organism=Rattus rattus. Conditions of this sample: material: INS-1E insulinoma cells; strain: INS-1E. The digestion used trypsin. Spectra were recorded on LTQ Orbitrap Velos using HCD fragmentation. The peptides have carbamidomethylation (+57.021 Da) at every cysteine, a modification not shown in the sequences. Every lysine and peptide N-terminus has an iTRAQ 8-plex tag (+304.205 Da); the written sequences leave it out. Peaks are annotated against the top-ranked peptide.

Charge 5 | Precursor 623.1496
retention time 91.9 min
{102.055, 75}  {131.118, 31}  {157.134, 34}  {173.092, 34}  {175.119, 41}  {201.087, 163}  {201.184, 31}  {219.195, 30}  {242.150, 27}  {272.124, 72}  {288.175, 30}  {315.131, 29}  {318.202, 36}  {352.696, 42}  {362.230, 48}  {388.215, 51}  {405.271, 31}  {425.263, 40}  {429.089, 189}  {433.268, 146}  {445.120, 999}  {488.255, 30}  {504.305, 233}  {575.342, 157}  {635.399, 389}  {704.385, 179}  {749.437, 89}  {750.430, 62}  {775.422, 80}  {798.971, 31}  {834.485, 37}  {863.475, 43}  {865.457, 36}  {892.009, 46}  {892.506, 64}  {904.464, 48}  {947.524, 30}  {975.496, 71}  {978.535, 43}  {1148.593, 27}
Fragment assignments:
175.119 → y1
425.263 → y3
635.399 → y5
318.202 → y5²⁺
750.430 → y6
865.457 → y7
978.535 → y8
749.437 → y10²⁺
798.971 → y11²⁺
834.485 → y12²⁺
892.009 → y13²⁺
362.230 → b1
433.268 → b2
504.305 → b3
575.342 → b4
704.385 → b5
775.422 → b6
904.464 → b7
975.496 → b8
947.524 → y14-NH3²⁺
405.271 → a2
173.092 → internal AE-CO
201.087 → internal AE
242.150 → internal LQ
272.124 → internal AAE
315.131 → internal QDA
102.055 → imm. E
892.506 → y13²⁺ isotope
Top hit: GAAAEAEAILQDAVSKLDDPLHLR (firm)
Modifications: only the fixed ones | Calculated monoisotopic mass: 3110.7185 Da | Precursor error: -2.2 ppm | Share of listed intensity explained: 60% | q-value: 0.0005 | Order taken from the database: I9-Q11, S15-K16, P20-L21, H22-L23